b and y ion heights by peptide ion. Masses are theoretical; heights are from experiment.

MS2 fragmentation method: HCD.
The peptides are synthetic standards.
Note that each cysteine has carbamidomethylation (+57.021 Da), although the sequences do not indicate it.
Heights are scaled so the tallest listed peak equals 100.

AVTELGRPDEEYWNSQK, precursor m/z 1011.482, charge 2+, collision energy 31
147.113 37 y(1)
171.113 13 b(2)
275.171 15 y(2)
362.203 100 y(3)
401.203 11 b(4)
476.246 76 y(4)
662.326 44 y(5)
727.410 86 b(7)
754.842 11 y(12) 2+
773.862 31 b(13) 2+
811.384 40 y(13) 2+
825.389 14 y(6)
874.400 12 b(15) 2+
926.429 32 y(15) 2+
939.489 100 b(9)
1068.532 32 b(10)
1083.474 36 y(8)
1197.575 63 b(11)
1295.554 40 y(10)
1360.638 81 b(12)
1546.717 38 b(13)
1660.760 13 b(14)

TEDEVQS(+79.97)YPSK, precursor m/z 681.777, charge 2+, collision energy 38
147.113 75 y(1)
231.098 48 b(2)
234.145 28 y(2)
331.198 100 y(3)
346.124 42 b(3)
475.167 15 b(4)
494.261 25 y(4)

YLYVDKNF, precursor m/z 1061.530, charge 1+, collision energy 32
277.155 100 b(2)
280.129 10 y(2)
408.224 24 y(3)
440.218 64 b(3)
523.251 19 y(4)
539.286 9 b(4)
622.320 10 y(5)
654.313 9 b(5)
782.408 3 b(6)
785.383 13 y(6)
896.451 17 b(7)

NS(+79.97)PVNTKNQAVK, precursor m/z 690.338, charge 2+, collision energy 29
147.113 17 y(1)
246.181 11 y(2)
282.049 6 b(2)
317.218 5 y(3)
445.277 3 y(4)
451.756 4 y(8) 2+
478.170 4 b(4)
501.291 2 y(9) 2+
549.817 100 y(10) 2+
559.320 8 y(5)
567.751 2 b(10) 2+
592.213 2 b(5)
687.415 9 y(6)
788.462 13 y(7)
902.505 28 y(8)
1001.574 7 y(9)
1098.627 10 y(10)
1134.494 2 b(10)
1233.562 2 b(11)

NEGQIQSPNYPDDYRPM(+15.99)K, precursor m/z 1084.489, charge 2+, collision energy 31
244.093 36 b(2)
429.173 67 b(4)
542.257 42 b(5)
547.302 13 y(4)
670.315 17 b(6)
706.319 18 y(11) 2+
710.365 62 y(5)
749.835 14 y(12) 2+
757.348 13 b(7)
825.392 19 y(6)
1037.472 85 y(8)
1131.506 15 b(10)
1200.535 23 y(9)
1411.631 100 y(11)
1498.663 60 y(12)
1626.722 29 y(13)
1739.806 12 y(14)

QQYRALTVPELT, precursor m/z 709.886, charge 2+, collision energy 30
120.066 6 y(1)
233.150 19 y(2)
257.124 3 b(2)
362.192 4 y(3)
431.233 7 b(7) 2+
459.245 67 y(4)
480.767 6 b(8) 2+
529.293 2 b(9) 2+
558.313 3 y(5)
576.289 2 b(4)
593.814 4 b(10) 2+
647.326 2 b(5)
650.356 2 b(11) 2+
760.410 6 b(6)
861.458 15 b(7)
960.526 100 b(8)
1162.647 3 y(10)
1186.621 28 b(10)

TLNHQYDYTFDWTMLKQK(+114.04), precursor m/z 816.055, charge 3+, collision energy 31
215.139 7 b(2)
261.156 40 y(1)
329.182 4 b(3)
381.221 5 y(5) 2+
389.214 47 y(2)
436.698 11 b(7) 2+
466.241 17 b(4)
517.309 100 y(3)
518.230 11 b(8) 2+
524.784 5 y(7) 2+
568.754 22 b(9) 2+
582.297 3 y(8) 2+
594.299 35 b(5)
630.393 84 y(4)
699.802 16 b(11) 2+
757.363 26 b(6)
761.434 96 y(5)
792.841 12 b(12) 2+
843.365 12 b(13) 2+
862.482 98 y(6)
872.390 73 b(7)
1035.453 57 b(8)
1048.561 28 y(7)
1093.504 9 b(17) 2+
1136.501 34 b(9)
1163.588 30 y(8)
1283.569 8 b(10)
1310.656 7 y(9)
1398.596 60 b(11)

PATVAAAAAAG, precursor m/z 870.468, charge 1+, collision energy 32
169.097 28 b(2)
270.145 78 b(3)
369.213 33 b(4)
440.250 89 b(5)
511.287 100 b(6)
582.325 79 b(7)
653.362 74 b(8)

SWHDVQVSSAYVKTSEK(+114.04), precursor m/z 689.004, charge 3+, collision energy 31
131.081 5 y(1) 2+
261.156 55 y(1)
274.119 6 b(2)
377.169 27 b(6) 2+
390.198 7 y(2)
411.178 24 b(3)
426.704 22 b(7) 2+
470.220 14 b(8) 2+
477.230 8 y(3)
484.756 7 y(7) 2+
513.736 5 b(9) 2+
526.204 33 b(4)
578.278 24 y(4)
625.273 39 b(5)
630.786 5 b(11) 2+
656.841 5 y(11) 2+
680.320 7 b(12) 2+
706.373 58 y(5)
753.331 100 b(6)
794.891 7 b(14) 2+
805.441 58 y(6)
852.400 41 b(7)
896.447 14 y(15) 2+
902.929 5 b(16) 2+
939.432 17 b(8)
968.505 58 y(7)
1026.464 8 b(9)
1039.542 24 y(8)
1097.501 22 b(10)
1126.574 24 y(9)
1213.606 24 y(10)
1260.564 12 b(11)
1359.633 9 b(12)

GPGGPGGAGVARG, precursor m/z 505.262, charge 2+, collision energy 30
155.081 33 b(2)
212.103 29 b(3)
269.124 59 b(4)
303.178 6 y(3)
366.177 10 b(5)
371.204 74 y(9) 2+
399.714 30 y(10) 2+
423.199 8 b(6)
428.225 12 y(11) 2+
459.267 23 y(5)
467.746 5 b(12) 2+
476.752 58 y(12) 2+
530.305 15 y(6)
587.326 30 y(7)
644.347 36 y(8)
741.400 100 y(9)
798.422 31 y(10)
855.443 71 y(11)